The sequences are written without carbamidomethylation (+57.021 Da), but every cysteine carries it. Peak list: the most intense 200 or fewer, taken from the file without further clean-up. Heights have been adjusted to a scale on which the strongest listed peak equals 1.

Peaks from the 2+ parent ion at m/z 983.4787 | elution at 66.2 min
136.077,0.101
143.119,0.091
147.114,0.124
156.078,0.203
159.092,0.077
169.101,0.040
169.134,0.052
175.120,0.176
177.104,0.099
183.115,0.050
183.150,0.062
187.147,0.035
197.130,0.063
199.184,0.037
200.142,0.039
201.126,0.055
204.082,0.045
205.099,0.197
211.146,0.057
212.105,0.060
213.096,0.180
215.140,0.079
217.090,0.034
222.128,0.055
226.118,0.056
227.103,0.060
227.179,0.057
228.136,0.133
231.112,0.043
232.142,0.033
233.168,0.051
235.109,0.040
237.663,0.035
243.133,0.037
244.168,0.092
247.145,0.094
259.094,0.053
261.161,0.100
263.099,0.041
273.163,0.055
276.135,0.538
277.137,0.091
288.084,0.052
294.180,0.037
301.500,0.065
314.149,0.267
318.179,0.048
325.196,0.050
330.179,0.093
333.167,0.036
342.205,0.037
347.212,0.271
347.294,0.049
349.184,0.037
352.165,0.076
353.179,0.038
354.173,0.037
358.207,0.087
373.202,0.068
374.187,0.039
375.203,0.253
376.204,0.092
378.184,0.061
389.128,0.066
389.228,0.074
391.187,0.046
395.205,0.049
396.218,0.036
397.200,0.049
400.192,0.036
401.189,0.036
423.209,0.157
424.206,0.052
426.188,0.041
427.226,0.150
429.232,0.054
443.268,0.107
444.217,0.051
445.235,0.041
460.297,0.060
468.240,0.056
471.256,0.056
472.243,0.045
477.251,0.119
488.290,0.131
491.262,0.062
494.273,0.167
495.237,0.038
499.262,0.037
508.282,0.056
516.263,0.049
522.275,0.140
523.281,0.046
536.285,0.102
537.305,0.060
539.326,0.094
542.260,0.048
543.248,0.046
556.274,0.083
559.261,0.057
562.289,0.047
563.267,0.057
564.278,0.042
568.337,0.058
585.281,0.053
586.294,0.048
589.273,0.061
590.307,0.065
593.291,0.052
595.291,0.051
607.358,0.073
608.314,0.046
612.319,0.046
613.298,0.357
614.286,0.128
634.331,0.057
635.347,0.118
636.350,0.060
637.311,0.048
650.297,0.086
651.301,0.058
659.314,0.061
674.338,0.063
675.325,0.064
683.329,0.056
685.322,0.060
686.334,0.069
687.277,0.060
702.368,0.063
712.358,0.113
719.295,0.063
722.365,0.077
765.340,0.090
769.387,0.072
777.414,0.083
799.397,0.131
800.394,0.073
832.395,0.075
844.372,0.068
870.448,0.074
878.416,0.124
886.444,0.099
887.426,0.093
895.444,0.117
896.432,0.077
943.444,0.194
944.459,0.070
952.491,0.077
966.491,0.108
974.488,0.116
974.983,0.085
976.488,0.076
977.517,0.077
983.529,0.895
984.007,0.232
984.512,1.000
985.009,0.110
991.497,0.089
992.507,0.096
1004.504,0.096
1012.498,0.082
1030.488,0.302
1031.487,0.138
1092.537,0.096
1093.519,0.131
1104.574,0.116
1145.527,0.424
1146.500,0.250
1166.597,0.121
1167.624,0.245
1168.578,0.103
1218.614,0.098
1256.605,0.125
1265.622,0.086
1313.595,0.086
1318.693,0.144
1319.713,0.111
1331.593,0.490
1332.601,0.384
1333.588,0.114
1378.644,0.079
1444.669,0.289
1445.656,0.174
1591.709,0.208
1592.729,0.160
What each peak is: y1+ +H 156.078, y2+ +G 213.096, y3+ +T 314.149, y4+ +I 427.226, y5+ +E 556.274, y6+ +G 613.298, y7+ +V 712.358, y8+ +S 799.397, y9+ +S 886.444, y10+ +G 943.444, y11+ +S 1030.488, y12+ +D 1145.527, y13+ +W 1331.593, y14+ +L 1444.669, y15+ +F 1591.709, b2+ +FG 205.099, b3+ +A 276.135, b4+ +V 375.203, b5+ +F 522.275, b6+ +L 635.347, y6-H2O+ 595.291, y13-H2O+ 1313.595, a2+ 177.104, a6+ 607.358, int. GAV 228.136, immonium W 159.092, b3+ isotope 277.137, b4+ isotope 376.204, b5+ isotope 523.281, b6+ isotope 636.350, y8+ isotope 800.394, y11+ isotope 1031.487, y13+ isotope 1332.601
Likeliest peptide: FGAVFLWDSGSSVGEITGH (99%)
Elemental formula: C90H128N22O28
Calculated mass: 1964.9268 Da
Intensity explained: 32%
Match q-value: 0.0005
Protein match: WD repeat-containing protein 1 (WDR1, O75083)
Neutral mass: 1964.943 Da
Order not shown by the fragments: F1-G2

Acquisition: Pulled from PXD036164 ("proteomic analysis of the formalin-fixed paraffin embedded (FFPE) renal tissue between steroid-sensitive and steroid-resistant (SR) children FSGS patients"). The sample was prepared from Homo sapiens. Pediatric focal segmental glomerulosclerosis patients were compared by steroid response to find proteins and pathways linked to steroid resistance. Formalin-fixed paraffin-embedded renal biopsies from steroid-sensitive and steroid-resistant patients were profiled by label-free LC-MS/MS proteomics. The sample: material: kidney biopsy, formalin-fixed paraffin-embedded; clinical group: focal segmental glomerulosclerosis (children). Protease for the digest: trypsin. Instrument used: Q Exactive HF. Fragmentation used: HCD.